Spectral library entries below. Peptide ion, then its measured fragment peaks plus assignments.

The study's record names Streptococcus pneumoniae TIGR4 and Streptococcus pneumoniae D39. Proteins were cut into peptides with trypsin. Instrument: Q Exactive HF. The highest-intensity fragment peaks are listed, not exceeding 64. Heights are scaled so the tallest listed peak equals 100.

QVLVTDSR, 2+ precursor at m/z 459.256
68.072 7
72.080 30 immonium V
79.076 7
86.097 41 immonium L/I
122.628 7
129.103 9
144.839 7
167.056 8
175.120 11 y_1
182.129 54
183.111 31
185.164 14
200.139 41 a_2
210.124 22 b_2-H2O
221.852 13
225.044 9
228.134 13 b_2
245.122 10 y_2-NH3
262.151 100 y_2
297.031 8
298.025 8
299.065 8
323.211 9 b_3-H2O
324.195 16 b_3-NH3
377.177 10 y_3
450.246 8 p-H2O 2+
478.224 24 y_4
577.289 19 y_5
670.067 7
690.381 19 y_6
Probability correct: 0.99

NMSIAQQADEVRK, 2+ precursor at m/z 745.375
121.725 8
153.065 14
163.798 7
170.092 55
173.128 20
175.119 10
200.106 7
201.121 9
218.097 40 a_2
229.062 11 b_2-NH3
246.091 81 b_2
298.086 14
314.152 10
315.111 92 b_3-H2O
316.109 26
333.122 31 b_3
402.284 21 y_3
428.190 11 b_4-H2O
531.324 29 y_4
532.338 8
622.841 8 y_11 2+
646.348 15 y_5
717.387 39 y_6
828.418 13 y_7-NH3
845.442 46 y_7
846.433 12
911.571 8
916.446 14
956.464 14 y_8-NH3
973.539 42
974.504 14
1029.541 8
1044.538 100 y_9
1157.610 18 y_10
1244.668 38 y_11
1245.650 19
Probability correct: 0.99